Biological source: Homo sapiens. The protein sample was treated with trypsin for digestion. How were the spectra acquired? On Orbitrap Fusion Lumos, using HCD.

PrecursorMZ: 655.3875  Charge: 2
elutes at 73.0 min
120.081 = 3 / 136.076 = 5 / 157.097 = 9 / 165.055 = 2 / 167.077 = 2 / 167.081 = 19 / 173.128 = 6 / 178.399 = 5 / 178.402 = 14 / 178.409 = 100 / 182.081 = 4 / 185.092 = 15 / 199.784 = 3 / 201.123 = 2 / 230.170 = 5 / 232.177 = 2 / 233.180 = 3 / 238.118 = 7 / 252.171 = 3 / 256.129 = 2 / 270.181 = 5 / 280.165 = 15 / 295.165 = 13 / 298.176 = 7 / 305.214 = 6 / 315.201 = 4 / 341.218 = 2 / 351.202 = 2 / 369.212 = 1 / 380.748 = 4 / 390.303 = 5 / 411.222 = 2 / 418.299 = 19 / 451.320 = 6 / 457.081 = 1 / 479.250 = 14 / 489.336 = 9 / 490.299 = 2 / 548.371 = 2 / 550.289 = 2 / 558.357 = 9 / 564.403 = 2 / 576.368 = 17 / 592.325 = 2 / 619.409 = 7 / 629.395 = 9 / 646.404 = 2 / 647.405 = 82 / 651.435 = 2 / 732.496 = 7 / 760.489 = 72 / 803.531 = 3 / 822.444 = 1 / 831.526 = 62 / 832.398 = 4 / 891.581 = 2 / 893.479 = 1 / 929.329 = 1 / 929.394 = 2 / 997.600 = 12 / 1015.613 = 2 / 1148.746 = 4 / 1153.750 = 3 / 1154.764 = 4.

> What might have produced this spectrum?
(+304.21)-LASALAPSIY
Match probability: 0.99
Alternative assignments: nothing close

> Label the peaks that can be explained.
136.076 -> immonium Y | 157.097 -> int PS-CO | 167.081 -> int PS-H2O | 173.128 -> int SI-CO | 182.081 -> y1 | 185.092 -> int PS | 201.123 -> int SI | 238.118 -> int APS-H2O | 256.129 -> int APS | 280.165 -> int PSI-H2O | 295.165 -> y2 | 298.176 -> int PSI | 305.214 -> whole tag | 369.212 -> int LAPS | 390.303 -> a1 | 418.299 -> b1 | 479.250 -> y4 | 489.336 -> b2 | 548.371 -> a3 | 550.289 -> y5 | 558.357 -> b3-H2O | 576.368 -> b3 | 619.409 -> a4 | 629.395 -> b4-H2O | 647.405 -> b4 | 732.496 -> a5 | 760.489 -> b5 | 803.531 -> a6 | 831.526 -> b6 | 997.600 -> b8-H2O | 1015.613 -> b8

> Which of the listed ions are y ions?
y1, y2, y4 and y5.

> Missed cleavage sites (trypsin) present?
No missed sites.